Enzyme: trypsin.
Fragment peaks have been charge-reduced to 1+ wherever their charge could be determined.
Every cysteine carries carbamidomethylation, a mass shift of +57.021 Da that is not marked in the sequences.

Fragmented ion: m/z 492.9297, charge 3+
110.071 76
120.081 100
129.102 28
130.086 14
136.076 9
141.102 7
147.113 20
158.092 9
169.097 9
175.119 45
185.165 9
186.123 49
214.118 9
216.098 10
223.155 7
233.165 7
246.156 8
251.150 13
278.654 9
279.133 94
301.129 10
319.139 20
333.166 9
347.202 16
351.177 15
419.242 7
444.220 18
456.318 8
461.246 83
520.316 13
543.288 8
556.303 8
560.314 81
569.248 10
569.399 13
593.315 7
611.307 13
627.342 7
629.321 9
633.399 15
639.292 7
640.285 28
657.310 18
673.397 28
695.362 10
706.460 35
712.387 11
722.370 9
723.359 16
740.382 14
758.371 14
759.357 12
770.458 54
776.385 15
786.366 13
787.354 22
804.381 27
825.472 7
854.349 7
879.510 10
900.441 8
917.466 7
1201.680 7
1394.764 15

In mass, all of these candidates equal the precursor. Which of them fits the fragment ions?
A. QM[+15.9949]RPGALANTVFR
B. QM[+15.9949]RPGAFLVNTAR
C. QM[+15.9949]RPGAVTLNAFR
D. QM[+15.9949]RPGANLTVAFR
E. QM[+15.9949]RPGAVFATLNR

Answer: B
Count of matched b and y ions: 3 for A, 10 for B, 3 for C, 3 for D and 3 for E.

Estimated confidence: 0.99
Ions assigned: [(120.081, "imm(F)"), (158.092, "y1-NH3"), (175.119, "y1"), (186.123, "int VN-CO"), (214.118, "int VN"), (216.098, "int NT"), (246.156, "y2"), (347.202, "y3"), (444.220, "y4-NH3"), (461.246, "y4"), (543.288, "y5-NH3"), (560.314, "y5"), (569.248, "b5-NH3"), (593.315, "b6-CH4SO"), (629.321, "a6"), (640.285, "b6-NH3"), (657.310, "b6"), (673.397, "y6"), (740.382, "b7-CH4SO"), (776.385, "a7"), (786.366, "b7-H2O"), (787.354, "b7-NH3"), (804.381, "b7"), (900.441, "b8-NH3"), (917.466, "b8"), (1201.680, "y11")]